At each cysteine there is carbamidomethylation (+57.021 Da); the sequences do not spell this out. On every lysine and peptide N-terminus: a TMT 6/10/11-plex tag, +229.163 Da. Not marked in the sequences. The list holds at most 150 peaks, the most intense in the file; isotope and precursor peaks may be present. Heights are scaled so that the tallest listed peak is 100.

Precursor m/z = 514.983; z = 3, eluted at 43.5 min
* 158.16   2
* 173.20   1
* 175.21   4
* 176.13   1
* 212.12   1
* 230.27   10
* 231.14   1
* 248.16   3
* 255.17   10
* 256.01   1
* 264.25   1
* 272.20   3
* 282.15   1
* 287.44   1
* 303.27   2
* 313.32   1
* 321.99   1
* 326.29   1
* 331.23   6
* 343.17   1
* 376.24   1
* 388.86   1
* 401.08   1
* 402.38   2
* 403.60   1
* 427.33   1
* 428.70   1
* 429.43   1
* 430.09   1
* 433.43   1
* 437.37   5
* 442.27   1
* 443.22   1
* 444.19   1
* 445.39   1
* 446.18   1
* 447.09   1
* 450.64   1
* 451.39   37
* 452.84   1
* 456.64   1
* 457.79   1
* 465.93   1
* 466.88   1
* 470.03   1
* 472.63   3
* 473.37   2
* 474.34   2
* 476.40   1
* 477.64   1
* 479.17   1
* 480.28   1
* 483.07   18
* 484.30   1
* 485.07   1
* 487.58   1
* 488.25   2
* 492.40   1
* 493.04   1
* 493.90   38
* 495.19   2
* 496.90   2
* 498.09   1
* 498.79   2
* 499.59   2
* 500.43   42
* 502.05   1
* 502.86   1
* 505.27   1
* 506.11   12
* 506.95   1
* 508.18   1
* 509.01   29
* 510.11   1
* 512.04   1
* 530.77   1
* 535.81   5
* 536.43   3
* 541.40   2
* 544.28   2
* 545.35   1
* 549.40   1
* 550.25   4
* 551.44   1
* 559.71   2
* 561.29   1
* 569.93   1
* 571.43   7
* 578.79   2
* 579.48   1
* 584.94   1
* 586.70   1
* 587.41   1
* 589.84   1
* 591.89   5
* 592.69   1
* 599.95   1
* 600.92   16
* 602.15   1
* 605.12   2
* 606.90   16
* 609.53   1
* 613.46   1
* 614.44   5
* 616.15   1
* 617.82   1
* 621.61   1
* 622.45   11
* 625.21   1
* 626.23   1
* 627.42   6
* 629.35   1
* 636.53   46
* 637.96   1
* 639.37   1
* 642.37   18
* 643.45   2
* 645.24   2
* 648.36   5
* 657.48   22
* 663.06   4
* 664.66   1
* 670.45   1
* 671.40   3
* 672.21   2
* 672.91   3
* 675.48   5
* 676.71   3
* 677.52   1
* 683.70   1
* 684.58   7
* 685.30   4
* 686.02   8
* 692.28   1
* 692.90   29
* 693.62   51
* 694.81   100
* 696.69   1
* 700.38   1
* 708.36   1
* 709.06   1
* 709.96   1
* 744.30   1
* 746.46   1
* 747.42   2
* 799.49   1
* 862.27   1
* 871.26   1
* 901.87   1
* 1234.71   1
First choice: TAAAKPTTAPR
P(correct): 99%
Chemical formula: C62[13C]8H121N17[15N]2O19 | Calculated monoisotopic mass: 1541.9295 Da | Explained intensity: 36% | Bond coverage: 9 of 10 | Protein match: CDT1 Geminin-binding domain-containing protein (PAPYR_1409, A0ABQ8USV4) | Protein positions: 5-15 | Protein's organism: Paratrimastix pyriformis | Order not fixed by the main ion series: P6-T7
Fragment annotation: 175.21 = y1, 255.17 = y2-NH3, 272.20 = y2, 331.23 = b1, 402.38 = b2, 451.39 = b5++, 473.37 = b3, 500.43 = y7++, 509.01 = precursor-H2O+++, 535.81 = y8++, 544.28 = b4, 550.25 = b7++, 571.43 = y9++, 591.89 = b8-H2O++, 600.92 = b8++, 606.90 = y10++, 627.42 = b9-H2O++, 636.53 = b9++, 642.37 = y6, 643.45 = y6 isotope

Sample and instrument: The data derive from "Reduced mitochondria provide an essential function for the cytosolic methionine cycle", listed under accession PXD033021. Organism: Paratrimastix pyriformis. The peptides come from proteins digested with trypsin. Recorded with CID fragmentation (instrument: Orbitrap Fusion). Fragment masses are of low resolution, good to about 0.5 m/z.